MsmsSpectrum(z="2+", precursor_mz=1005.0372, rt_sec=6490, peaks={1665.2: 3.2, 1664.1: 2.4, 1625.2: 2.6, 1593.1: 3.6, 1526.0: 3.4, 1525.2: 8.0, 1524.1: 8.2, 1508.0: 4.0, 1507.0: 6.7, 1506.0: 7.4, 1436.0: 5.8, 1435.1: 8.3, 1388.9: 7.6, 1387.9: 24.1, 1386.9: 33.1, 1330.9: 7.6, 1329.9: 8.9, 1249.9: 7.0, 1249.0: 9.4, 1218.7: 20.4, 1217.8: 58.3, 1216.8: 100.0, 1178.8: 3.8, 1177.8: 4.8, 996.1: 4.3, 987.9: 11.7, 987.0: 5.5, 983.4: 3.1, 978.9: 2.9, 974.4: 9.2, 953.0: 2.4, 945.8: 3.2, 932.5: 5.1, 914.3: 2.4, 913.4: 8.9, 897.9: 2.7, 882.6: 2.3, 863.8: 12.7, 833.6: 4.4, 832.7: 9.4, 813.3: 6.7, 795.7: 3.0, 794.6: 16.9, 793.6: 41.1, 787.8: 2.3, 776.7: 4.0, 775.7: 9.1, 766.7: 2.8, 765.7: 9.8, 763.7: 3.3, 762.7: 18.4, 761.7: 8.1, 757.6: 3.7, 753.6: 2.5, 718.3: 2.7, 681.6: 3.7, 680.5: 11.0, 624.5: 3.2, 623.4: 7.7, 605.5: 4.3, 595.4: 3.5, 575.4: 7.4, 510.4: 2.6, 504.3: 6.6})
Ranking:
1. LAVTTHGLPC(pam)LAWASAQAK: likely
Observed mass: 2008.060 Da
Peak assignments: 605.5 b6-H2O | 623.4 b6 | 624.5 b6 isotope | 680.5 b7 | 681.6 b7 isotope | 761.7 y7 | 762.7 y14^2+ | 765.7 a8 | 775.7 b8-H2O | 776.7 b8-H2O isotope | 793.6 b8 | 794.6 b8 isotope | 813.3 y15^2+ | 832.7 y8 | 833.6 y8 isotope | 863.8 y16^2+ | 913.4 y17^2+ | 945.8 y9 | 1177.8 b11 | 1178.8 b11 isotope | 1216.8 y11 | 1217.8 y11 isotope | 1249.0 b12 | 1249.9 b12 isotope | 1329.9 y12 | 1330.9 y12 isotope | 1386.9 y13 | 1387.9 y13 isotope | 1435.1 b13 | 1436.0 b13 isotope | 1524.1 y14 | 1525.2 y14 isotope | 1593.1 b15 | 1625.2 y15 | 1664.1 b16

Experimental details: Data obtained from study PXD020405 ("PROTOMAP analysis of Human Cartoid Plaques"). The sample comes from Homo sapiens. 100 µg protein extract separated on 10% SDS-PAGE; each lane cut into 22 bands, in-gel trypsin digestion; label-free LC-MS/MS on LTQ or LTQ Orbitrap Velos. Conditions of this sample: material: carotid atherosclerotic plaque tissue; clinical group: carotid atherosclerosis; method: SDS-PAGE in-gel tryptic digest, label-free LC-MS/MS; fraction: gel band 6. The digestion used trypsin. Fragmented by CID. MS2 resolution: low (0.5 m/z tolerance).